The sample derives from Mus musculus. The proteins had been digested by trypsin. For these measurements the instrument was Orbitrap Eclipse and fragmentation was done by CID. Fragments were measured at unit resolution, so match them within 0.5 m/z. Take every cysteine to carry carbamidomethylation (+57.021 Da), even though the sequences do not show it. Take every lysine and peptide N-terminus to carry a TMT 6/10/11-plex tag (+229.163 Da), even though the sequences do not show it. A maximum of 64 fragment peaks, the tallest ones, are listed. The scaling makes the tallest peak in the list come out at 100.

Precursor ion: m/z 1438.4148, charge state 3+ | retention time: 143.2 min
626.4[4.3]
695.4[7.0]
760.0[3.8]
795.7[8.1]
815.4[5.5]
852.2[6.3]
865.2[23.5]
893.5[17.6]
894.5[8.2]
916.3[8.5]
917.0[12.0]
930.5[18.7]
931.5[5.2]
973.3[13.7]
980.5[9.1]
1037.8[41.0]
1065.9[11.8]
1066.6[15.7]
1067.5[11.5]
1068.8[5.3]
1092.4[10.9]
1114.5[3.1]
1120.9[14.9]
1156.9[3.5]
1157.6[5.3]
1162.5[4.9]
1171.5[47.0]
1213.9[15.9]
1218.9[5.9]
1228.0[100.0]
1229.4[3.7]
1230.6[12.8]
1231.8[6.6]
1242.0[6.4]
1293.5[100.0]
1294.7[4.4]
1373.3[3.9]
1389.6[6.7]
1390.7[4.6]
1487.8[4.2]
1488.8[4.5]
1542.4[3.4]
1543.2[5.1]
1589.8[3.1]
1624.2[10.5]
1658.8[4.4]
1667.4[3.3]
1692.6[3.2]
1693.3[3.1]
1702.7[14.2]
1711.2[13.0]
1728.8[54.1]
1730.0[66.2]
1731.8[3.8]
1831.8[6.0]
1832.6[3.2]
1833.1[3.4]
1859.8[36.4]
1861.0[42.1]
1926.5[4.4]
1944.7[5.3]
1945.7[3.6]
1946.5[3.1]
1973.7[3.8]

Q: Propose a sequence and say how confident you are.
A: KLDDQSEDEALELEGPLIMPGSGSIYSSPGLYSK
Confidence: 0.99
Other contenders: none close

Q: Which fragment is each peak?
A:
626.4 → y3
893.5 → y6
980.5 → y7
1067.5 → y8
1230.6 → y9
1487.8 → y12
1728.8 → y15
865.2 → y15 2+
1859.8 → y16
1092.4 → y19 2+
1120.9 → y20 2+
815.4 → b3
930.5 → b4
1389.6 → b8
695.4 → b8 2+
760.0 → b9 2+
1589.8 → b10
795.7 → b10 2+
1702.7 → b11
1831.8 → b12
917.0 → b12 2+
973.3 → b13 2+
1037.8 → b14 2+
1065.9 → b15 2+
1114.5 → b16 2+
1171.5 → b17 2+
1228.0 → b18 2+
1293.5 → b19 2+
1542.4 → b25 2+
1624.2 → b26 2+
1667.4 → b27 2+
1711.2 → b28 2+
894.5 → y6 isotope
931.5 → b4 isotope
1231.8 → y9 isotope
1390.7 → b8 isotope
1488.8 → y12 isotope

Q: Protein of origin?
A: Fermitin family homolog 2 (Fermt2, Q8CIB5), residues 154 to 187.